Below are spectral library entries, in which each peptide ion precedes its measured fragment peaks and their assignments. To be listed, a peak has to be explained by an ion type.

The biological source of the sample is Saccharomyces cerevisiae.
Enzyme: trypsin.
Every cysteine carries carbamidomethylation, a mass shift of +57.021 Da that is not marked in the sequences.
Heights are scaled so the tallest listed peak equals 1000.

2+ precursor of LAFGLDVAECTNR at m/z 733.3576
- 143.12 | 50 = int. GL-CO
- 157.13 | 202 = a2
- 171.11 | 43 = int. GL
- 175.12 | 200 = y1
- 177.10 | 45 = int. FG-CO
- 185.13 | 264 = b2
- 205.10 | 109 = int. FG
- 229.12 | 50 = int. LD
- 276.13 | 161 = int. AFG
- 286.14 | 103 = int. GLD
- 318.18 | 101 = int. FGL
- 361.22 | 82 = a4
- 389.22 | 100 = b4
- 433.21 | 187 = int. FGLD
- 550.24 | 253 = y4
- 679.28 | 309 = y5
- 750.32 | 822 = y6
- 832.37 | 56 = y7-NH3
- 849.39 | 638 = y7
- 964.41 | 1000 = y8
- 1077.50 | 245 = y9
- 1134.52 | 727 = y10
- 1352.63 | 68 = y12
Probability: 99%

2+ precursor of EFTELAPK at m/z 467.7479
- 102.05 | 155 = a1
- 120.08 | 250 = immonium F
- 129.10 | 281 = y1-H2O
- 130.09 | 140 = y1-NH3
- 141.10 | 58 = int. AP-CO
- 147.11 | 201 = y1
- 169.10 | 56 = int. AP
- 226.15 | 160 = y2-H2O
- 244.17 | 1000 = y2
- 249.12 | 358 = a2
- 259.11 | 115 = b2-H2O
- 315.20 | 292 = y3
- 326.17 | 50 = int. TEL-H2O
- 344.18 | 45 = int. TEL
- 360.16 | 131 = b3-H2O
- 428.29 | 242 = y4
- 489.20 | 60 = b4-H2O
- 539.32 | 83 = y5-H2O
- 557.33 | 129 = y5
- 658.38 | 284 = y6
Probability: 99%